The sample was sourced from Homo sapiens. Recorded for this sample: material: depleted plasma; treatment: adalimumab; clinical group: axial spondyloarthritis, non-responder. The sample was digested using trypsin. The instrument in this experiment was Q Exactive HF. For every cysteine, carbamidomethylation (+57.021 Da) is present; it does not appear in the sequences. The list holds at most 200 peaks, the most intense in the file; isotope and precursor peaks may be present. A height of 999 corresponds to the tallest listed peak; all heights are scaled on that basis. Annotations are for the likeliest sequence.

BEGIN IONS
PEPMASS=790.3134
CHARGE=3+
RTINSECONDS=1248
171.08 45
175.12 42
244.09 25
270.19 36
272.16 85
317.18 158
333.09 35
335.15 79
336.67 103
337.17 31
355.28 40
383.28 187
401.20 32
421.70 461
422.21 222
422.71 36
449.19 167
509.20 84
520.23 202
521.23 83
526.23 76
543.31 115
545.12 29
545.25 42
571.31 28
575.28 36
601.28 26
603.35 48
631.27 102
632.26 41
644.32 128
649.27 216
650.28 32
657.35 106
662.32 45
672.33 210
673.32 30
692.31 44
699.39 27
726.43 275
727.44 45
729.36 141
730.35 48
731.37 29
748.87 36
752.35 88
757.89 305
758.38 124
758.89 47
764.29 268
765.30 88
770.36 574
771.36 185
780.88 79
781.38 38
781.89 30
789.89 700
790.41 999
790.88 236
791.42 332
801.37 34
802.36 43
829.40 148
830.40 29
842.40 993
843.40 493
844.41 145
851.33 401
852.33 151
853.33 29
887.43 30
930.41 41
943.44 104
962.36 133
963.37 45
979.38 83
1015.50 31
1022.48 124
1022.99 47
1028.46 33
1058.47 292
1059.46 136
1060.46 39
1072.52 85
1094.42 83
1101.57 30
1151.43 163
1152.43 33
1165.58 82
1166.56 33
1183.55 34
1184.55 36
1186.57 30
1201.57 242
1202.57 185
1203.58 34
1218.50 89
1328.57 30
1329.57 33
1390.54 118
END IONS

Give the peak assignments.
y7 851.33, b9 1058.47, y6 764.29, y5 649.27, y4 520.23, b3 383.28, y3 449.19, y10 1151.43, y7 iso1 852.33, b7 829.40, b9 iso1 1059.46, y8-NH3 962.36, b12 1390.54, b4 543.31, b5 657.35, b8 943.44, y5-H2O 631.27, b10 1218.50, y6 iso1 765.30, b4++ 272.16, y8 979.38, y4 iso1 521.23, y9 1094.42, y2 335.15, y8-NH3 iso1 963.37, y1 175.12, a3 355.28, b9 iso2 1060.46, b2 270.19, int. DCG 333.09, y10 iso1 1152.43, y5 iso1 650.28, y7 iso2 853.33, b7 iso1 830.40

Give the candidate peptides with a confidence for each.
RLLCNGDNDCGDQSDEANCR [99%]

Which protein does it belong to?
Complement component C8 beta chain (C8B, P07358), residues 137 to 156.

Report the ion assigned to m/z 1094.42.
Ion y9 is the peak at m/z 1094.42: the last 9 residues (DQSDEANCR), charge 1+.

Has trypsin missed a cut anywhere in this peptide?
Cleavage was missed after R1, for a total of 1.

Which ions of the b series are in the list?
b2, b3, b4, b5, b7, b8, b9, b10 and b12.